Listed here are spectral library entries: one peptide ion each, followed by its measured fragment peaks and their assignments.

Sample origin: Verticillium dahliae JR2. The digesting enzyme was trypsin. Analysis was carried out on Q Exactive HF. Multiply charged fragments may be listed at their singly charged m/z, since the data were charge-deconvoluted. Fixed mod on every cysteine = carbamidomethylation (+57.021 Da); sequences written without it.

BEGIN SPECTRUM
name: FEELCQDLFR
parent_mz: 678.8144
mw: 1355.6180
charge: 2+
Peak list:
1) (102.056 5.0) (imm. E)
2) (120.081 100.0) (imm. F)
3) (127.087 4.6)
4) (129.102 5.6)
5) (133.043 5.2) (imm. C(cam))
6) (136.076 4.7)
7) (155.082 6.0)
8) (169.133 7.9)
9) (175.119 15.6) (y1+)
10) (185.165 4.7)
11) (186.091 8.8)
12) (197.129 5.7)
13) (201.124 7.4) (internal DL-CO)
14) (205.098 9.1)
15) (215.140 7.0)
16) (222.670 4.5)
17) (229.119 4.2) (internal DL)
18) (231.097 5.6)
19) (249.123 64.3) (a2+)
20) (259.090 6.9)
21) (277.118 63.1) (b2+)
22) (322.187 9.8) (y2+)
23) (406.161 27.4) (b3+)
24) (435.272 17.2) (y3+)
25) (550.298 15.0) (y4+)
26) (587.312 4.9)
27) (661.322 4.6)
28) (821.360 4.4) (y6-NH3+)
29) (838.388 43.9) (y6+)
30) (839.402 18.5)
31) (840.427 6.0)
32) (910.469 7.1)
33) (911.464 11.3)
34) (951.473 38.6) (y7+)
35) (1023.536 3.5)
36) (1062.500 8.6) (y8-H2O+)
37) (1080.515 53.5) (y8+)
38) (1138.569 5.3)
39) (1209.547 5.8) (y9+)
40) (1240.616 3.7)
END SPECTRUM
Confidence in the match: near certain

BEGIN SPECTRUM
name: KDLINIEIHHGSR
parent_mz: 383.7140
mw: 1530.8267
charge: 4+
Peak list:
1) (110.072 15.0) (imm. H)
2) (114.092 5.8)
3) (120.081 23.9)
4) (129.102 24.5)
5) (130.086 17.6)
6) (136.075 13.5)
7) (147.113 17.1)
8) (155.082 3.6)
9) (155.118 3.7)
10) (157.133 3.9)
11) (159.091 4.4)
12) (159.113 100.0)
13) (175.119 5.4) (y1+)
14) (183.111 4.4)
15) (187.107 13.6)
16) (198.122 3.6)
17) (201.123 4.7)
18) (215.138 10.1)
19) (223.749 3.7)
20) (226.118 3.8) (b2-H2O+)
21) (226.986 3.4)
22) (243.133 3.5)
23) (244.131 4.0) (b2+)
24) (251.149 3.5)
25) (297.147 4.2) (y5++)
26) (319.171 14.6) (y3+)
27) (339.199 3.8) (b3-H2O+)
28) (357.213 19.7) (b3+)
29) (365.188 4.4)
30) (381.248 3.8)
31) (456.231 26.1) (y4+)
32) (470.298 4.1) (b4+)
33) (481.287 5.8)
34) (481.794 5.8)
35) (501.264 4.0)
36) (593.291 6.0) (y5+)
37) (615.383 4.0)
38) (674.457 10.2)
39) (761.489 5.7)
40) (943.556 19.1)
END SPECTRUM
Confidence in the match: near certain

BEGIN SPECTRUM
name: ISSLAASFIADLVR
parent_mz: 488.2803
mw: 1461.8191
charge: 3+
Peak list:
1) (120.081 54.5) (imm. F)
2) (133.086 2.9)
3) (157.134 2.3) (internal LA-CO)
4) (173.128 9.7) (a2+)
5) (175.119 16.7) (y1+)
6) (183.114 1.8) (b2-H2O+)
7) (185.129 2.2) (internal LA)
8) (201.123 12.8) (b2+)
9) (207.113 2.5)
10) (222.653 5.5)
11) (233.164 3.1) (internal FI-CO)
12) (257.160 6.4) (y2-NH3+)
13) (261.160 2.3) (internal FI)
14) (270.146 9.1) (b3-H2O+)
15) (272.160 6.7) (internal SLA)
16) (274.187 6.1) (y2+)
17) (288.157 2.2) (b3+)
18) (300.156 7.1) (internal IAD)
19) (325.189 2.5)
20) (341.185 4.6)
21) (359.191 6.1) (internal SSLA)
22) (387.271 38.5) (y3+)
23) (394.209 2.3)
24) (412.219 4.6)
25) (417.217 1.8)
26) (428.212 1.7)
27) (430.229 5.2)
28) (472.270 2.3) (b5+)
29) (499.252 2.0)
30) (502.298 36.3) (y4+)
31) (541.293 6.8)
32) (556.312 1.7) (y5-NH3+)
33) (573.335 100.0) (y5+)
34) (599.319 1.7)
35) (612.338 2.7) (b7-H2O+)
36) (686.418 32.2) (y6+)
37) (688.372 2.1)
38) (833.485 5.3) (y7+)
39) (920.509 4.1) (y8+)
40) (991.552 2.0) (y9+)
END SPECTRUM
Confidence in the match: near certain

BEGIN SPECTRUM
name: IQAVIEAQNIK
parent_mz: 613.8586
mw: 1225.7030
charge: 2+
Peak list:
1) (86.097 100.0) (imm. L/I)
2) (101.071 2.3) (imm. Q)
3) (120.081 7.7)
4) (129.102 6.6) (y1-H2O+)
5) (130.086 3.0) (y1-NH3+)
6) (131.118 36.4)
7) (136.076 13.5)
8) (143.118 2.8)
9) (147.112 8.7) (y1+)
10) (172.108 5.9) (internal QA-CO)
11) (200.103 8.6) (internal QA)
12) (208.097 7.5)
13) (214.155 7.1) (a2+)
14) (215.139 2.2)
15) (218.150 2.3)
16) (222.955 2.7)
17) (222.976 4.6)
18) (225.123 20.9) (b2-NH3+)
19) (242.150 83.9) (b2+)
20) (249.159 9.5)
21) (284.195 3.0) (internal AVI)
22) (299.171 9.8) (internal QAV)
23) (313.147 4.9)
24) (313.186 52.5) (b3+)
25) (367.237 2.2)
26) (374.241 12.2) (y3+)
27) (412.252 12.6) (b4+)
28) (484.274 6.8)
29) (502.299 3.6) (y4+)
30) (556.277 3.2)
31) (573.338 25.2) (y5+)
32) (702.378 28.2) (y6+)
33) (726.373 2.9)
34) (815.462 50.1) (y7+)
35) (839.460 2.7)
36) (914.531 26.7) (y8+)
37) (968.551 2.1)
38) (985.568 69.7) (y9+)
39) (1095.613 5.0) (y10-H2O+)
40) (1096.594 2.4) (y10-NH3+)
END SPECTRUM
Confidence in the match: near certain

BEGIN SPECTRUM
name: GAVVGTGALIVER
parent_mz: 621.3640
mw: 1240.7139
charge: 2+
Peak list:
1) (86.097 8.4) (imm. L/I)
2) (101.071 8.0) (a2+)
3) (120.081 3.0)
4) (129.066 2.8) (b2+)
5) (129.102 9.1)
6) (136.075 4.8)
7) (143.118 2.0)
8) (147.113 2.0)
9) (171.149 7.6) (internal VV-CO)
10) (175.119 12.7) (y1+)
11) (183.113 21.5)
12) (199.144 2.0) (internal VV)
13) (200.140 15.7) (a3+)
14) (228.110 2.7)
15) (228.135 72.4) (b3+)
16) (244.166 1.7)
17) (257.161 5.5)
18) (285.156 6.4)
19) (299.206 6.9) (a4+)
20) (304.159 6.0) (y2+)
21) (327.202 2.0) (b4+)
22) (368.192 2.9)
23) (386.206 2.1) (y3-NH3+)
24) (403.227 6.8) (y3+)
25) (420.752 2.9) (y8-H2O++)
26) (440.247 1.8)
27) (442.275 1.7)
28) (449.257 6.0) (y9-H2O++)
29) (499.294 2.4) (y4-NH3+)
30) (516.312 7.5) (y4+)
31) (629.399 9.4) (y5+)
32) (700.436 2.9) (y6+)
33) (757.456 27.9) (y7+)
34) (858.502 20.8) (y8+)
35) (897.518 11.0) (y9-H2O+)
36) (898.510 4.6) (y9-NH3+)
37) (912.488 2.9)
38) (915.526 100.0) (y9+)
39) (996.585 4.9) (y10-H2O+)
40) (1014.594 32.8) (y10+)
END SPECTRUM
Confidence in the match: near certain

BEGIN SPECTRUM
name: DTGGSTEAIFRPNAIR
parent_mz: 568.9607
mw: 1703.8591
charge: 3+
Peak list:
1) (120.081 7.4) (imm. F)
2) (126.055 3.6)
3) (129.102 10.0)
4) (136.076 8.1)
5) (143.118 4.3)
6) (144.066 16.4)
7) (147.113 5.2)
8) (159.092 3.8)
9) (171.077 5.3)
10) (175.119 13.8) (y1+)
11) (189.087 21.5) (a2+)
12) (197.128 3.3)
13) (199.071 7.3) (b2-H2O+)
14) (200.140 4.9)
15) (201.123 3.0)
16) (215.139 10.2)
17) (217.082 9.2) (b2+)
18) (232.075 4.4)
19) (243.134 6.4)
20) (244.165 4.0)
21) (256.093 3.8) (b3-H2O+)
22) (288.204 5.1) (y2+)
23) (551.290 12.6)
24) (644.359 9.4) (y11++)
25) (665.355 3.5)
26) (714.381 3.3)
27) (793.413 3.8)
28) (856.489 5.0)
29) (873.499 2.8) (y7+)
30) (906.494 4.1)
31) (1057.626 15.9) (y9+)
32) (1186.671 9.5) (y10+)
33) (1374.749 12.9) (y12+)
34) (1431.769 22.0) (y13+)
35) (1470.781 6.1) (y14-H2O+)
36) (1488.793 100.0) (y14+)
37) (1629.931 3.7)
38) (1699.956 4.5)
39) (1815.981 3.5)
40) (1916.034 4.7)
END SPECTRUM
Confidence in the match: near certain